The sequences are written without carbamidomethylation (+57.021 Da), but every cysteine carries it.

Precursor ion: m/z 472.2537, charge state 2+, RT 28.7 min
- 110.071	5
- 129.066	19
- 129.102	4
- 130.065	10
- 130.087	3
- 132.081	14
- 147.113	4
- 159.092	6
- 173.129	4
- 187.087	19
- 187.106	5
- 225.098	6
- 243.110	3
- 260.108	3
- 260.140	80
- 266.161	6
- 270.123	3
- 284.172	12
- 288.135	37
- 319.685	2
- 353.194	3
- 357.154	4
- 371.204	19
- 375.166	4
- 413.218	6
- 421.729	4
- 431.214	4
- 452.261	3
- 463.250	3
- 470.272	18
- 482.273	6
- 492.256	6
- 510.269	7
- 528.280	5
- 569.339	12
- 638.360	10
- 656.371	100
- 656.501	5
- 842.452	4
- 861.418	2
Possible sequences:
#1 TWSVVSHK | confident
Modifications: none | Formula: C43H66N12O12 | Calculated mass: 942.4923 Da | Precursor error: +0.6 ppm | Intensity explained: 77% | Bonds covered: 7 of 7 | Species: Mus musculus | Stretches of unproven order: none
Peak identities:
m/z 110.071: imm H
m/z 129.102: y1-H2O
m/z 130.087: y1-NH3
m/z 147.113: y1
m/z 159.092: imm W
m/z 187.106: internal SV
m/z 225.098: internal SH
m/z 260.140: a2
m/z 266.161: y2-H2O
m/z 270.123: b2-H2O
m/z 284.172: y2
m/z 288.135: b2
m/z 319.685: y6-H2O 2+
m/z 353.194: y3-H2O
m/z 357.154: b3-H2O
m/z 371.204: y3
m/z 375.166: b3
m/z 413.218: y7-NH3 2+
m/z 421.729: y7 2+
m/z 452.261: y4-H2O
m/z 463.250: prec-H2O 2+
m/z 470.272: y4
m/z 569.339: y5
m/z 638.360: y6-H2O
m/z 656.371: y6
m/z 842.452: y7

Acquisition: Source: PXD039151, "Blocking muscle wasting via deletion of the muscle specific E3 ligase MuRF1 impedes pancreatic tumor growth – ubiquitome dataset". Organism(s): Mus musculus. Sample details: material: tibialis anterior muscle (pooled); extract: diGly (K-ε-GG) ubiquitin remnant peptide enrichment. Digestion protease: trypsin. Note that the data were acquired on Orbitrap Fusion Lumos with HCD fragmentation.